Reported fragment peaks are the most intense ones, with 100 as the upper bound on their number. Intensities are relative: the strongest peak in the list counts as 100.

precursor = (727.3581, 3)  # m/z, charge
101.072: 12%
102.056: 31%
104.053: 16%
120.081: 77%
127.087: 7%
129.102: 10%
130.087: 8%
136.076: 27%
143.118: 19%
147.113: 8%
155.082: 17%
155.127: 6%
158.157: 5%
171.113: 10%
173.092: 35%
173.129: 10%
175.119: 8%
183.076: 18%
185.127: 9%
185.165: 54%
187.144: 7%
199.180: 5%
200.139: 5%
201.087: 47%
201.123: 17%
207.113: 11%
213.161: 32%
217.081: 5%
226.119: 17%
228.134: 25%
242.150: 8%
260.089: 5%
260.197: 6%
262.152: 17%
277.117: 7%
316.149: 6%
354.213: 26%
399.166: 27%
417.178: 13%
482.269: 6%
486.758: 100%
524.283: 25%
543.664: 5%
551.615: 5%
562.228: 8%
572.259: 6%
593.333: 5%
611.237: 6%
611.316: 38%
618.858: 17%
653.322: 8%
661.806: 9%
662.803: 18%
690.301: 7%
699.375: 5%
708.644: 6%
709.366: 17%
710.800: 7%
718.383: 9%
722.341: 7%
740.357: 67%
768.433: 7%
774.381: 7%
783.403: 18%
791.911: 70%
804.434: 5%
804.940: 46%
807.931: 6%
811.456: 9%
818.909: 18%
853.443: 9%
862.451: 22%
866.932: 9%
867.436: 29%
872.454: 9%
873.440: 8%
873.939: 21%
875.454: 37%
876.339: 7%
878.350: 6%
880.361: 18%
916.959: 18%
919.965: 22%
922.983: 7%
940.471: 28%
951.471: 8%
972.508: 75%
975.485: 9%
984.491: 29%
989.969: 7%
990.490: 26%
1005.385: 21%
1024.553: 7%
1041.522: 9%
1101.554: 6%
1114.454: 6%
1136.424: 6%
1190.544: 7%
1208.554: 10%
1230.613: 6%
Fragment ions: y1 = 147.113; y2 = 260.197; y3 2+ = 187.144; y7 = 875.454; y8 = 972.508; y8 2+ = 486.758; y9 = 1101.554; y13 2+ = 791.911; y14 2+ = 873.440; y15 2+ = 916.959; y16 2+ = 990.490; b2 = 201.087; b10 = 1208.554; y1-H2O = 129.102; y1-NH3 = 130.087; y7-CH4SO = 811.456; y13-NH3 2+ = 783.403; b2-H2O = 183.076; b4-H2O = 417.178; b10-H2O = 1190.544; a1 = 102.056; a2 = 173.092; internal-PQK = 354.213; internal-PQKQ = 482.269; internal-PQKQE = 611.316; Imm-Q = 101.072; Imm-M = 104.053; Imm-F = 120.081; Imm-Y = 136.076
Sequence: EAFSYPQKQEPPEM[Oxidation]ELLK, probability 99%
Modified residues: oxidation on M14; Monoisotopic mass: 2179.0507 Da; Mass error: +0.8 ppm; Matched intensity: 45%; Bond coverage: 10 of 17; Source protein: Trafficking protein particle complex subunit 8 (TRAPPC8, Q9Y2L5); Organism: Homo sapiens; Observed mass: 2179.052 Da; Order not shown by the fragments: E1-A2, P6-Q9, P12-E15

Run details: Biological source: Homo sapiens. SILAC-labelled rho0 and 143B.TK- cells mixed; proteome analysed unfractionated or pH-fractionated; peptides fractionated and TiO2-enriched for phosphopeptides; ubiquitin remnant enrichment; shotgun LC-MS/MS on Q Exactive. Conditions of this sample: material: cells; strain: 143B.TK- and its rho0 derivative (mixed); method: SILAC labelling, Q Exactive; silac mix: rho0 cells versus parental 143B.TK- cells. The sample was digested using trypsin. Note that fragmentation was by HCD.